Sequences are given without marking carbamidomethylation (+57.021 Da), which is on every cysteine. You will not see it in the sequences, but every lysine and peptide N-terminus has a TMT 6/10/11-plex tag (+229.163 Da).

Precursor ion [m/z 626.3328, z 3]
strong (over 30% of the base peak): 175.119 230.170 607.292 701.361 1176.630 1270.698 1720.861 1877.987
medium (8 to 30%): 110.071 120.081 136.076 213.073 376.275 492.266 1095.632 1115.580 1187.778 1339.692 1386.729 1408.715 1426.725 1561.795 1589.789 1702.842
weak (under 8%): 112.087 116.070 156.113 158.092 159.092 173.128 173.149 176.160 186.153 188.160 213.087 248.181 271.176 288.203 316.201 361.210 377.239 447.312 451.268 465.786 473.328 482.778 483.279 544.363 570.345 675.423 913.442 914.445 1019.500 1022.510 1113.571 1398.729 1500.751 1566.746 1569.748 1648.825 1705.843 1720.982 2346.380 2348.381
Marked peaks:
y1	175.119
y2	288.203
y3	451.268
y5	701.361
y7	913.442
y8	1270.698
y10	1500.751
b1	377.239
b2	492.266
b3	607.292
b4²⁺	482.778
b6	1176.630
b7	1339.692
b8	1426.725
b9	1589.789
y1-NH3	158.092
y2-NH3	271.176
b8-H2O	1408.715
a8	1398.729
a9	1561.795
PD internal	213.087
DKP internal	570.345
Imm-R-NH3	112.087
Imm-F	120.081
Imm-Y	136.076
cleaved tag	230.170
b4²⁺+i	483.279
y7+i	914.445
Putative peptide: FDDKPDYSYLR
Match confidence: 0.99
Monoisotopic mass: 1875.9773 Da; Precursor mass error: -0.4 ppm; Explained intensity: 53%; Cleavages seen: 9 of 10; Residues whose order the peaks leave open: P5-D6

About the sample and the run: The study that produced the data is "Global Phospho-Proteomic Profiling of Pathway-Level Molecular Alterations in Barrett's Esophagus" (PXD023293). The sample material stems from Homo sapiens. Proteins were proteolysed with trypsin. The measurements were made on Q Exactive HF-X. Charge deconvolution was applied to those fragments whose charge was readable.